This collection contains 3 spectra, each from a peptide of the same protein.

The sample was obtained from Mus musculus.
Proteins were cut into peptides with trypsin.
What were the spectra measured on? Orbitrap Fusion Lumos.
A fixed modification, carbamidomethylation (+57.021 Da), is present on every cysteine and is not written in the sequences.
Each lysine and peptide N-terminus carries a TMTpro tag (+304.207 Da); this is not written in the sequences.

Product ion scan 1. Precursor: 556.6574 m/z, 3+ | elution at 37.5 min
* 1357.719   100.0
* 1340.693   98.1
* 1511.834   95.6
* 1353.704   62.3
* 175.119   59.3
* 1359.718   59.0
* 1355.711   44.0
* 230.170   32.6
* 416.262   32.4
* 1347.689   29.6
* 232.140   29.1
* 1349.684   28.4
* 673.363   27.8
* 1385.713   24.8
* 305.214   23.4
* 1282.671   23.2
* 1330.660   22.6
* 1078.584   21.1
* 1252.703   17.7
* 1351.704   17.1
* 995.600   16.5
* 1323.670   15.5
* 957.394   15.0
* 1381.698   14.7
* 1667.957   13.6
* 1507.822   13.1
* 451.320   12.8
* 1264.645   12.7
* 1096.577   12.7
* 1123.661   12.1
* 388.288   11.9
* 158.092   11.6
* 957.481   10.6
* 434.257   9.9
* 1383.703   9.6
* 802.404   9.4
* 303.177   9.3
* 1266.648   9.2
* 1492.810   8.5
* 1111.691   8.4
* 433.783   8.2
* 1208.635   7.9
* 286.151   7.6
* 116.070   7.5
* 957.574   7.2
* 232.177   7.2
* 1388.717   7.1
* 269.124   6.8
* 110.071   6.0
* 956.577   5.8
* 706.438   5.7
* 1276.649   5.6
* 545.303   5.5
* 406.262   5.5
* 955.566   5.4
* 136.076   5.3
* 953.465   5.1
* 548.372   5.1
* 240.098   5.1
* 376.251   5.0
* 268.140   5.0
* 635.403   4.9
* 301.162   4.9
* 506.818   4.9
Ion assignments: {"y1 +R": 175.119, "y2 +Q": 303.177, "y3 +L": 416.262, "y4 +E": 545.303, "y5 +Q": 673.363, "y6 +E": 802.404, "y6³⁺": 268.140, "b1 +E": 434.257, "b2²⁺ +K": 433.783, "b3 +E": 995.600, "b4 +Q": 1123.661, "b5 +E": 1252.703, "y1-NH3": 158.092, "y2-NH3": 286.151, "a1": 406.262, "parent": 1667.957, "cleaved tag": 305.214}
Possible sequences:
#1 EKEQELQR, 0.99

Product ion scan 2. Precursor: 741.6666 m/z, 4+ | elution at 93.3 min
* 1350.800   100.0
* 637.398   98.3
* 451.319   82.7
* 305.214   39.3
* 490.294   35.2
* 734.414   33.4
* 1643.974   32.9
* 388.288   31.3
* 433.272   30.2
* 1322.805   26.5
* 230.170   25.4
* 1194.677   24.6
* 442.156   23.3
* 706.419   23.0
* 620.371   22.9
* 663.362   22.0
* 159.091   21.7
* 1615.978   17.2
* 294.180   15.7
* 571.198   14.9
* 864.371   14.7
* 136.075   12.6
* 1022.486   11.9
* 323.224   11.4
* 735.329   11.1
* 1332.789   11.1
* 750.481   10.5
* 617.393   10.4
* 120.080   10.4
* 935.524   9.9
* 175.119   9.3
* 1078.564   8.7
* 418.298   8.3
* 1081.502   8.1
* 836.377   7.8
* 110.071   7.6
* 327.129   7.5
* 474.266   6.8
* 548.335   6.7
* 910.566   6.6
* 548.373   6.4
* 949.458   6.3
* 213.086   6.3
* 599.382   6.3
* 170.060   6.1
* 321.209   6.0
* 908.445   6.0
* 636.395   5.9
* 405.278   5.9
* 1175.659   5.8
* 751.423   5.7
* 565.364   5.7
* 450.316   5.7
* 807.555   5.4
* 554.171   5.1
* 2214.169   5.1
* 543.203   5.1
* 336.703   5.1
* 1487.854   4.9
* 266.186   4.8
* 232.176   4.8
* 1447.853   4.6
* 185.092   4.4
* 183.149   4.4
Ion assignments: {"y1 +K": 451.319, "y2 +W": 637.398, "y3 +I": 750.481, "b1 +Q": 433.272, "b2 +G": 490.294, "b4 +PF": 734.414, "b7 +PSK": 1350.800, "b8 +P": 1447.853, "b10 +PV": 1643.974, "b15": 2214.169, "y2-NH3": 620.371, "b7-H2O": 1332.789, "a1": 405.278, "a4": 706.419, "a7": 1322.805, "a10": 1615.978, "internal PS": 185.092, "internal PD": 213.086, "internal PPV": 294.180, "internal PDN": 327.129, "internal PDND": 442.156, "internal PDNDE": 571.198, "internal PSK-H2O": 599.382, "internal PSK": 617.393, "internal PSKPPV": 910.566, "Imm-F": 120.080, "Imm-W": 159.091, "cleaved tag": 305.214}
Possible sequences:
#1 QGPFPSKPPVPDNDEIWK, 0.99

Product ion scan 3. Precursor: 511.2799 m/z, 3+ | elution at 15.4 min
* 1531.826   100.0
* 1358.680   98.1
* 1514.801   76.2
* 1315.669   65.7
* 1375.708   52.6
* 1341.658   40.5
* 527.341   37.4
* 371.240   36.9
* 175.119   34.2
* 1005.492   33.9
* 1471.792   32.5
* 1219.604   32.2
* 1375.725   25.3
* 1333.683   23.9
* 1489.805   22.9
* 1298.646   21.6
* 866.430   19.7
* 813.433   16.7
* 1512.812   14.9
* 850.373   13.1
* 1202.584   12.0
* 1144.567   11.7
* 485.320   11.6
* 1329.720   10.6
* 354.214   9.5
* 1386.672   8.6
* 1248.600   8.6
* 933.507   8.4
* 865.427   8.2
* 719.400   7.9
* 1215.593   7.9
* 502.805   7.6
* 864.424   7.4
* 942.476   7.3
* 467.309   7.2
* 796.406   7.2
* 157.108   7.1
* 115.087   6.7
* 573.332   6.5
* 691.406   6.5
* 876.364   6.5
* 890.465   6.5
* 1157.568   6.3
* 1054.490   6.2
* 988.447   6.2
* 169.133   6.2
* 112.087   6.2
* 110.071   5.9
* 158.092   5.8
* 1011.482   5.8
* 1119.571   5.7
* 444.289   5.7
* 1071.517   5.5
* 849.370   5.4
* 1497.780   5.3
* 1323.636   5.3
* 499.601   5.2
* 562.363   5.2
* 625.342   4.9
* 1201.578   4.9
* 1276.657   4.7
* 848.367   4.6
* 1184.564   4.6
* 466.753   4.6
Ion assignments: {"y1 +R": 175.119, "y3 +PV": 371.240, "y4 +R": 527.341, "y7 +GND": 813.433, "y8 +E": 942.476, "y9 +E": 1071.517, "b3 +REE": 719.400, "b5 +GN": 890.465, "b6 +D": 1005.492, "y1-H2O": 157.108, "y1-NH3": 158.092, "y3-NH3": 354.214, "y5-NH3": 625.342, "y7-NH3": 796.406, "y9-NH3": 1054.490, "b2-NH3": 573.332, "b7-NH3": 1144.567, "a2": 562.363, "a3": 691.406, "parent": 1531.826, "Imm-R-NH3": 112.087}
Possible sequences:
#1 REEGNDRPVR, 0.99

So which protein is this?
Protein PRRC2C (Prrc2c, Q3TLH4).